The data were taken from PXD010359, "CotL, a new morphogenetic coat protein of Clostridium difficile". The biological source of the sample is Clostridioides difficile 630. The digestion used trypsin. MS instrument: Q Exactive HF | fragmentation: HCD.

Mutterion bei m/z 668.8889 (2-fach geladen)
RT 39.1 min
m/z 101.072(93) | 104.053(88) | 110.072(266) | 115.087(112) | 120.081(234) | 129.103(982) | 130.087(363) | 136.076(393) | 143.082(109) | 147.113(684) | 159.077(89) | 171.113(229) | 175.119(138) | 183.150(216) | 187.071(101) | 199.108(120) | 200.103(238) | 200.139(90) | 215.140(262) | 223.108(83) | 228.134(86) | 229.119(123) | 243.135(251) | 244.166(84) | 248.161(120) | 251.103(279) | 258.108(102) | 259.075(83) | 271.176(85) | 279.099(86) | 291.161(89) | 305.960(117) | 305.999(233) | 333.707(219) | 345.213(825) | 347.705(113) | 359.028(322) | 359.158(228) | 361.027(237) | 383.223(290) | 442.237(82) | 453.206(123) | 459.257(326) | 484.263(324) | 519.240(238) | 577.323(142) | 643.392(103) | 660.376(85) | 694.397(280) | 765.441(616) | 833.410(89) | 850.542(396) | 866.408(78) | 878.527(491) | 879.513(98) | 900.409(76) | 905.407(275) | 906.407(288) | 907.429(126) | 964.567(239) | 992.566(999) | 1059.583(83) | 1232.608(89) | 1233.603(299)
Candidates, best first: {"(cam)-RVGNPIAINPTK": "45%"}
Ions assigned: 129.103 y1-H2O, 130.087 y1-NH3, 147.113 y1, 248.161 y2, 345.213 y3, 347.705 b6 2+, 383.223 b7 2+, 459.257 y4, 484.263 b4, 660.376 prec-NH3 2+, 694.397 b6, 765.441 b7, 878.527 b8, 964.567 a9, 992.566 b9